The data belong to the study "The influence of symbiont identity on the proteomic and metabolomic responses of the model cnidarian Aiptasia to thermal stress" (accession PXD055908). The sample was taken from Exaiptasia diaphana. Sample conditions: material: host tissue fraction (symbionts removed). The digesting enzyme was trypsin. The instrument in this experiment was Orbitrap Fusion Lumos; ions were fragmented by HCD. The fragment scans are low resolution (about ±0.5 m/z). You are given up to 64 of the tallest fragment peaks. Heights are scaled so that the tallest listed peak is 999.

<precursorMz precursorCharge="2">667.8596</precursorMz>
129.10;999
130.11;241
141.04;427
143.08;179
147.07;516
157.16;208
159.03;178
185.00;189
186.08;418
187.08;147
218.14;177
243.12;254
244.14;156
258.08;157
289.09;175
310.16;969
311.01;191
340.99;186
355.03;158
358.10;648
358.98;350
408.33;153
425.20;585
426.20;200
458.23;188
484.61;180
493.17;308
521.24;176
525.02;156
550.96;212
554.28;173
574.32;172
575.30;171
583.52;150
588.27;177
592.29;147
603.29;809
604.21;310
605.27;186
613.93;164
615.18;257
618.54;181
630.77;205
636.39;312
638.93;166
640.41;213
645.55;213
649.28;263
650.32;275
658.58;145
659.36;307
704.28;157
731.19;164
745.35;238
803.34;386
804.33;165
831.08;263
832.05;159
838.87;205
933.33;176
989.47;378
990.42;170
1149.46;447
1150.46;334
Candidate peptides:
1) K[+57.0215]C[+57.0215]SVTNSVIAAK	55%
2) [+57.0215]-KC[+57.0215]SVTNSVIAAK	35%
Localization is not certain.
Taxon: Exaiptasia diaphana
Interpreted peaks (first sequence): 129.10 (y1-H2O+) | 147.07 (y1+) | 218.14 (y2+) | 289.09 (y3+) | 588.27 (y6+) | 615.18 (b5-H2O+) | 658.58 (precursor-H2O++) | 803.34 (y8+) | 804.33 (y8+ isotope) | 933.33 (b8+) | 989.47 (y10+) | 990.42 (y10+ isotope) | 1149.46 (y11+) | 1150.46 (y11+ isotope)